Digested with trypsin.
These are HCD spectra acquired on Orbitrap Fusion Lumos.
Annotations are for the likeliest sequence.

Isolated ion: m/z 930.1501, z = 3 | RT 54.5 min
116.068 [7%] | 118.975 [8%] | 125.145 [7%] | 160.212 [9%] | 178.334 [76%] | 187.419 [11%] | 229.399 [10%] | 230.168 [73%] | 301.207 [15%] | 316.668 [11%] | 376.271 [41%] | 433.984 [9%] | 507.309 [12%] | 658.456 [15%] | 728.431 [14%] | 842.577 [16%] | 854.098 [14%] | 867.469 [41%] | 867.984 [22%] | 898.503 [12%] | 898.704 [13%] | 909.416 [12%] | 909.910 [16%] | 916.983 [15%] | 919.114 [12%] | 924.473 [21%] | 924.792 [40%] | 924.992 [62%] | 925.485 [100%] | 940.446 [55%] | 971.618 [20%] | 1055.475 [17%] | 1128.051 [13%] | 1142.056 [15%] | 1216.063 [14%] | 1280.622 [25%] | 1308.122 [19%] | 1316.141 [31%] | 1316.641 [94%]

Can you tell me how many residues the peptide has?
18 residues in total.

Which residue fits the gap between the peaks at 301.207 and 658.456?
The two peaks differ by 357.249; this matches lysine (K) with a TMT 6/10/11-plex tag, residue mass 357.258.

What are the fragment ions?
| m/z | ion |
|---|---|
| 230.168 | intact tag |
| 301.207 | b1+ |
| 376.271 | y1+ |
| 507.309 | y2+ |
| 658.456 | b2+ |
| 728.431 | b9++ |
| 842.577 | b4+ |
| 867.469 | b11++ |
| 909.416 | y13++ |
| 909.910 | y13++ isotope |
| 924.473 | precursor-NH3+++ |
| 924.992 | b12++ |
| 925.485 | b12++ isotope |
| 940.446 | y6+ |
| 971.618 | b5+ |
| 1055.475 | y7+ |

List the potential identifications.
[TMT6plex]-AK[TMT6plex]LAEQAERYDDMAAC[Carbamidomethyl]MK[TMT6plex]
Posterior probability: 99%

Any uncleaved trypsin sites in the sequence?
Cleavage did not occur after K2 and R9; the total is 2.

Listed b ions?
b1, b2, b4, b5, b9, b11 and b12.

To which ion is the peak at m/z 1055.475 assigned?
m/z 1055.475 is identified as y7+, representing the last 7 residues (DMAACMK), charge 1+.